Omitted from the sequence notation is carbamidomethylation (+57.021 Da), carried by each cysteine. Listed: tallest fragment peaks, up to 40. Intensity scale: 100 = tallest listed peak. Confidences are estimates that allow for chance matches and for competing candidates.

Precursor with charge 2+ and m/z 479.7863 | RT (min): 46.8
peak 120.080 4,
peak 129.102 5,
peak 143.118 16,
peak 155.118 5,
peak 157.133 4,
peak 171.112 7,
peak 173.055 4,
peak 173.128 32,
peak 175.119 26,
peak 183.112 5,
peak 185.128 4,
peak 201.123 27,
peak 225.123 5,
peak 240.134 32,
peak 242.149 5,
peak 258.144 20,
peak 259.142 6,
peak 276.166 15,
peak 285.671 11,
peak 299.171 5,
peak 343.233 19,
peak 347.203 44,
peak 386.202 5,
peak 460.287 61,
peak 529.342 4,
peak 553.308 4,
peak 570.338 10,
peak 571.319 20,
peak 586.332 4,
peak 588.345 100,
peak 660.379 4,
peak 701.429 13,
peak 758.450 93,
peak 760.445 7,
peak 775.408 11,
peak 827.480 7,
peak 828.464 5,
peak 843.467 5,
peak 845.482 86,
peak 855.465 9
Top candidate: LSGIQLATR
ID confidence: near certain
Modifications: none; Elemental formula: C41H75N13O13; Calculated monoisotopic mass: 957.5607 Da; Explained intensity: 86%; Bonds covered: 8 of 8; Protein: Early estrogen-induced gene 1 protein (EEIG1, Q5T9C2); Position in protein: 362-370; Species: Homo sapiens; Order not shown by the fragments: none
Peak assignments: 588.35 -> y5; 758.45 -> y7; 845.48 -> y8; 460.29 -> y4; 347.20 -> y3; 240.13 -> b3-H2O; 173.13 -> a2; 201.12 -> b2; 175.12 -> y1; 571.32 -> y5-NH3; 258.14 -> b3; 143.12 -> internal GI-CO; 276.17 -> y2; 701.43 -> y6; 285.67 -> y5-H2O 2+; 570.34 -> y5-H2O; 171.11 -> internal GI; 259.14 -> y2-NH3; 242.15 -> internal IQ; 299.17 -> internal GIQ; 183.11 -> b2-H2O; 386.20 -> internal SGIQ; 157.13 -> internal LA-CO; 185.13 -> internal LA

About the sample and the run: The sample was taken from Homo sapiens. Fragment ions were generated by HCD.